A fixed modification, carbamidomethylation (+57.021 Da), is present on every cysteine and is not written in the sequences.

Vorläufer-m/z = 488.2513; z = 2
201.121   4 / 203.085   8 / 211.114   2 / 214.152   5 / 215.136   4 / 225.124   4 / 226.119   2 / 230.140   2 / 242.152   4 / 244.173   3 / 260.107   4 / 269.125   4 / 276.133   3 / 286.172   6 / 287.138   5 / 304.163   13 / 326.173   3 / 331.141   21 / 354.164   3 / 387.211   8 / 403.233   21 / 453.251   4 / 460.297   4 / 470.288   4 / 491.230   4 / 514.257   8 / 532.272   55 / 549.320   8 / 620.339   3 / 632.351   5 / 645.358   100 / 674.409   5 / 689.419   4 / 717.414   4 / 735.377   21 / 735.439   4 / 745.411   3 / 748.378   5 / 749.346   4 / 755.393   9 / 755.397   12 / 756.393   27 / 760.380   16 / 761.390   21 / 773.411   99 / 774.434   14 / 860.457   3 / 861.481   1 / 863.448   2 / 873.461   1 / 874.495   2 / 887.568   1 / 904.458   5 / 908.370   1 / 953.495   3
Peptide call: AMQLEVER - high, 99%
Cleavages seen: 6 of 7 | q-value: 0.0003 | Precursor neutral mass: 974.488 Da
Fragment annotation:
201.121   4 [unassigned] / 203.085   8 [b2+] / 211.114   2 [unassigned] / 214.152   5 [unassigned] / 215.136   4 [unassigned] / 225.124   4 [unassigned] / 226.119   2 [unassigned] / 230.140   2 [unassigned] / 242.152   4 [int(QL)] / 244.173   3 [unassigned] / 260.107   4 [int(MQ)] / 269.125   4 [unassigned] / 276.133   3 [unassigned] / 286.172   6 [unassigned] / 287.138   5 [y2-NH3+] / 304.163   13 [y2+] / 326.173   3 [unassigned] / 331.141   21 [b3+] / 354.164   3 [unassigned] / 387.211   8 [y6++] / 403.233   21 [y3+] / 453.251   4 [unassigned] / 460.297   4 [unassigned] / 470.288   4 [unassigned] / 491.230   4 [unassigned] / 514.257   8 [y4-H2O+] / 532.272   55 [y4+] / 549.320   8 [unassigned] / 620.339   3 [unassigned] / 632.351   5 [unassigned] / 645.358   100 [y5+] / 674.409   5 [unassigned] / 689.419   4 [unassigned] / 717.414   4 [unassigned] / 735.377   21 [unassigned] / 735.439   4 [unassigned] / 745.411   3 [unassigned] / 748.378   5 [unassigned] / 749.346   4 [unassigned] / 755.393   9 [unassigned] / 755.397   12 [y6-H2O+] / 756.393   27 [y6-NH3+] / 760.380   16 [unassigned] / 761.390   21 [unassigned] / 773.411   99 [y6+] / 774.434   14 [unassigned] / 860.457   3 [unassigned] / 861.481   1 [unassigned] / 863.448   2 [unassigned] / 873.461   1 [unassigned] / 874.495   2 [unassigned] / 887.568   1 [unassigned] / 904.458   5 [y7+] / 908.370   1 [unassigned] / 953.495   3 [unassigned]

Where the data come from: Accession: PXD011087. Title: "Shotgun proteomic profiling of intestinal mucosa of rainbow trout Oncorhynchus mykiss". Taxonomy: Oncorhynchus mykiss. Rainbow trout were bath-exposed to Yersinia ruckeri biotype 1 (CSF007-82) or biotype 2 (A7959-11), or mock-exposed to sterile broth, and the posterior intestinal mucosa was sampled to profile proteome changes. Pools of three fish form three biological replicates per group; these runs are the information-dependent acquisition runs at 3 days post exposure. Posterior intestinal mucosa scraped, pooled from 3 fish, lysed in urea/thiourea/CHAPS buffer, FASP digestion with trypsin/Lys-C, iRT peptides spiked; microflow C18 LC on TripleTOF 5600+, information-dependent acquisition (Top-40) for library, SWATH for quantification. Digestion enzyme: trypsin. Which instrument? TripleTOF 5600.